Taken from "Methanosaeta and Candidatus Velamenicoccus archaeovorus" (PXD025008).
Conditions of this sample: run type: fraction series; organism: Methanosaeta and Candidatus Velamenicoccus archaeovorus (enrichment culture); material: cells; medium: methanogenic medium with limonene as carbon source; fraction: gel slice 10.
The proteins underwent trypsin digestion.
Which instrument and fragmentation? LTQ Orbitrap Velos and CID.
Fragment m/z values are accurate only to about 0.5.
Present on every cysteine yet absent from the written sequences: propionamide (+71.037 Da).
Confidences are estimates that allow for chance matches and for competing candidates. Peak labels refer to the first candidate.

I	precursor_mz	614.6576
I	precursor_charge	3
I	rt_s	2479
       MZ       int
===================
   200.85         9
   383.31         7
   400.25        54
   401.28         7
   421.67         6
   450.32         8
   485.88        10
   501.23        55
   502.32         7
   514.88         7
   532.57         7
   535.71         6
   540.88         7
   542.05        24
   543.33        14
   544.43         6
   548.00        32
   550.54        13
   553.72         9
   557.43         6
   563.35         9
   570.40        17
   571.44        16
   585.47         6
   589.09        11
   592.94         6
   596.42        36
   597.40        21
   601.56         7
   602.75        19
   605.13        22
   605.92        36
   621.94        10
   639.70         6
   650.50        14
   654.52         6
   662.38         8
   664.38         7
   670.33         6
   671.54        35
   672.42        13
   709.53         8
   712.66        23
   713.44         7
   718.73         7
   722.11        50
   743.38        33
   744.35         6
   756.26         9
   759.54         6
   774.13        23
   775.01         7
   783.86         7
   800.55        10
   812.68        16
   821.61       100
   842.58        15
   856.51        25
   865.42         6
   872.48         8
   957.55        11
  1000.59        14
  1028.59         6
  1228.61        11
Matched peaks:
  821.61 y15^2
  501.23 y4
  400.25 y3
  722.11 b14^2
  605.92 b12-H2O^2
  596.42 y5-H2O
  671.54 b13^2
  743.38 y6
  812.68 y15-H2O^2
  842.58 y7
  543.33 b6
  650.50 y11^2
  1000.59 b10
  550.54 b11^2
  1228.61 b12
  485.88 y8^2
  200.85 y3^2
  662.38 b13-H2O^2
  872.48 b9
  401.28 y3 iso1
  383.31 y3-NH3
  502.32 y4 iso1
  759.54 b8
  544.43 b6 iso1
  744.35 y6 iso1
Best hit: VTPSGTESIQVEITPQR
Estimated probability: 0.99
Modifications: none | Theoretical neutral mass: 1840.9531 Da | Precursor mass error: -1.1 ppm | Share of listed intensity explained: 56% | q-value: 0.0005